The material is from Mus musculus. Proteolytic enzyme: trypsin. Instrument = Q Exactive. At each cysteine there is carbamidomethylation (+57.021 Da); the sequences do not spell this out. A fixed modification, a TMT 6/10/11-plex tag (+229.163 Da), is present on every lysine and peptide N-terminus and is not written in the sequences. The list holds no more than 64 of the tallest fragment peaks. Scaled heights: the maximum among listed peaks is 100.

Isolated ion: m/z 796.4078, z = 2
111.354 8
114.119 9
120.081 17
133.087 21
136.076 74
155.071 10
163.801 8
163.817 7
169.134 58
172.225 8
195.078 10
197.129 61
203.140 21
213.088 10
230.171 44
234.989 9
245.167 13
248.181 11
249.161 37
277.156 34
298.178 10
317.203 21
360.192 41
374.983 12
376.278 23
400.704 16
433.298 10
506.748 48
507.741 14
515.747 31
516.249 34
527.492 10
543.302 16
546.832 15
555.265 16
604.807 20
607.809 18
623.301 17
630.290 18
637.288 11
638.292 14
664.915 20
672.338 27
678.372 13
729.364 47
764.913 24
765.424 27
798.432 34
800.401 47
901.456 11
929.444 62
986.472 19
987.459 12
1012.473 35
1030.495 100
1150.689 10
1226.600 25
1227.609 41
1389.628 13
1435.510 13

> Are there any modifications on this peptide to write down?
None.

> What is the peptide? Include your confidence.
SPEEGAETPVYLA
Probability correct: 0.99

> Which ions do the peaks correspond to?
y2 +LA 203.140 | b1 +S 317.203 | b3 +PE 543.302 | b4 +E 672.338 | b5 +G 729.364 | b6 +A 800.401 | b7 +E 929.444 | b8 +T 1030.495 | b10 +PV 1226.600 | b8-H2O 1012.473 | internal TPV 298.178 | internal PVY 360.192 | Y immonium 136.076 | intact tag 230.171

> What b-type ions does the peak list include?
b1, b3, b4, b5, b6, b7, b8 and b10.

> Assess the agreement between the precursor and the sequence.
Compared with the calculated m/z (796.4063), the error amounts to +1.9 ppm.

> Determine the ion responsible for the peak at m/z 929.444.
m/z 929.444 is assigned as b7, that is, the first 7 residues (SPEEGAE), charge 1+.